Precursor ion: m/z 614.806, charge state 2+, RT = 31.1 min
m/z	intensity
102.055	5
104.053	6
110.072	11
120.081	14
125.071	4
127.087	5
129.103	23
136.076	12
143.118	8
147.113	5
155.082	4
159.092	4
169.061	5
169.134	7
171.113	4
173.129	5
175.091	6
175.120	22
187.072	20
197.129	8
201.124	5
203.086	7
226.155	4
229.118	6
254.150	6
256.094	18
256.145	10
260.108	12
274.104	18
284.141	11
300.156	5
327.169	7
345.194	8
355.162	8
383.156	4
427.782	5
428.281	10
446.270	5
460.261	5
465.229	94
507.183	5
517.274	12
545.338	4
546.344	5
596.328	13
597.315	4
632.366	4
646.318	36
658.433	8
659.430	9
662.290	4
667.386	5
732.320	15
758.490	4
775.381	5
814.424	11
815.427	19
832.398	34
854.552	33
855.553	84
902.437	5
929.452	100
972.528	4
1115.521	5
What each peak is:
929.452 → y7
465.229 → y7 2+
646.318 → y5
832.398 → y6
175.120 → y1
187.072 → b2
517.274 → y4
169.061 → b2-H2O
102.055 → a1
300.156 → b3
159.092 → W immonium
Best candidate: EGIPWENLDR 0.99
Theoretical neutral mass: 1227.5884 Da; Intensity explained: 40%; Taxon: Nitratidesulfovibrio vulgaris

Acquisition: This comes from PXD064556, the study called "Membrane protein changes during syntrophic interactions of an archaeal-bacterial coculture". Species listed for the study: Nitratidesulfovibrio vulgaris str. Hildenborough and Methanococcus maripaludis S2. Conditions of this sample: material: whole cells; medium: CCMA medium, anaerobic, 37 °C; time: stationary phase. Digest: trypsin. Spectra from Orbitrap Exploris 480, fragmentation method HCD.